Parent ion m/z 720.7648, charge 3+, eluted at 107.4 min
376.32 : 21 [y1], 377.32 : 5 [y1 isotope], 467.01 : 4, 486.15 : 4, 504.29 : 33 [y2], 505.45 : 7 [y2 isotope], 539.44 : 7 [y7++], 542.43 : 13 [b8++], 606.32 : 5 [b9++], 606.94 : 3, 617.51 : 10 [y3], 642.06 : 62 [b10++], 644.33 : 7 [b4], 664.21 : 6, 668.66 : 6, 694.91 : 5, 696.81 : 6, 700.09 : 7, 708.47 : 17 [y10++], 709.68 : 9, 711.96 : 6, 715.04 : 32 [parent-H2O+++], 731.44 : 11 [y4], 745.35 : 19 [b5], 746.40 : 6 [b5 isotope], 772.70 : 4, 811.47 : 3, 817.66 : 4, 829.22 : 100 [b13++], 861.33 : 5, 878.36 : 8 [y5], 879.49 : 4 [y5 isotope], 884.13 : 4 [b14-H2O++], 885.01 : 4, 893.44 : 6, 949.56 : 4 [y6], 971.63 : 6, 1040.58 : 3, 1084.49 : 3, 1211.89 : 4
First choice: [TMT6plex]-ITTVTPQIQAFNLQK[TMT6plex] 0.99
Modifications: a TMT 6/10/11-plex tag on the N-terminus and a TMT 6/10/11-plex tag on K15; Chemical formula: C93[13C]8H168N22[15N]2O27; Precursor mass error: +0.3 ppm; Share of listed intensity explained: 79%; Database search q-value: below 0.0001; From protein: Cell division cycle protein 27 homolog (Cdc27, A2A6Q5); Location: 443-457; Residues the ladder does not order: I1-V4, P6-I8

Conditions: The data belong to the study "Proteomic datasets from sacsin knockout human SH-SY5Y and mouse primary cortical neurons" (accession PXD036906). In terms of species, the sample is from Mus musculus. The protease used was trypsin. Fragmentation: CID. Fragments were measured at unit resolution, so match them within 0.5 m/z.